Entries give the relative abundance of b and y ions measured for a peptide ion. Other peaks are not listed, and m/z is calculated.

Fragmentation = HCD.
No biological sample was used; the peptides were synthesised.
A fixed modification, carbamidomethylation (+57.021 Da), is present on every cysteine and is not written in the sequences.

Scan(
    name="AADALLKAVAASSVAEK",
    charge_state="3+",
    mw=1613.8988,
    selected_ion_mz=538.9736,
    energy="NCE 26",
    peaks={143.081: (310, "b2"), 147.113: (60, "y1"), 258.108: (210, "b3"), 276.155: (40, "y2"), 310.666: (30, "y6^2+"), 329.146: (90, "b4"), 342.208: (30, "b7^2+"), 346.185: (30, "y7^2+"), 347.193: (90, "y3"), 377.727: (40, "b8^2+"), 381.703: (20, "y8^2+"), 427.261: (40, "b9^2+"), 442.230: (90, "b5"), 446.261: (50, "y4"), 462.779: (50, "b10^2+"), 498.298: (20, "b11^2+"), 530.803: (120, "y11^2+"), 533.293: (180, "y5"), 555.314: (100, "b6"), 587.346: (210, "y12^2+"), 620.325: (430, "y6"), 643.888: (210, "y13^2+"), 679.406: (240, "y14^2+"), 683.409: (40, "b7"), 691.362: (360, "y7"), 736.920: (999, "y15^2+"), 754.446: (320, "b8"), 762.399: (460, "y8"), 772.438: (170, "y16^2+"), 853.514: (150, "b9"), 861.468: (80, "y9"), 924.551: (80, "b10"), 932.505: (110, "y10"), 995.588: (20, "b11"), 1060.600: (20, "y11")}
)

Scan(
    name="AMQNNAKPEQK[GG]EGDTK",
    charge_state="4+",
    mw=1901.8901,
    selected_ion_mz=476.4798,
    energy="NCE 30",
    peaks={147.113: (70, "y1"), 203.085: (100, "b2"), 248.160: (460, "y2"), 331.143: (60, "b3"), 396.198: (40, "y6^2+"), 420.209: (140, "y4"), 425.218: (40, "y10^3+"), 445.186: (60, "b4"), 549.251: (150, "y5"), 573.275: (999, "y9^2+"), 611.292: (40, "y15^3+"), 637.323: (80, "y10^2+"), 729.863: (40, "y12^2+"), 786.884: (60, "y13^2+"), 791.389: (90, "y6"), 919.448: (50, "y7"), 1048.491: (60, "y8"), 1145.543: (90, "y9")}
)

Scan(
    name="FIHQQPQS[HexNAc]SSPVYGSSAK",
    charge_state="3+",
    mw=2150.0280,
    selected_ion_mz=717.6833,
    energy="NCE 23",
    peaks={305.182: (30, "y3"), 398.219: (240, "b3"), 404.714: (380, "y8^2+"), 440.227: (200, "b7^2+"), 448.230: (80, "y9^2+"), 449.235: (180, "y5"), 526.277: (300, "b4"), 612.299: (220, "y6"), 654.336: (999, "b5"), 711.367: (90, "y7"), 808.420: (699, "y8"), 879.447: (120, "b7"), 895.452: (210, "y9"), 982.484: (170, "y10")}
)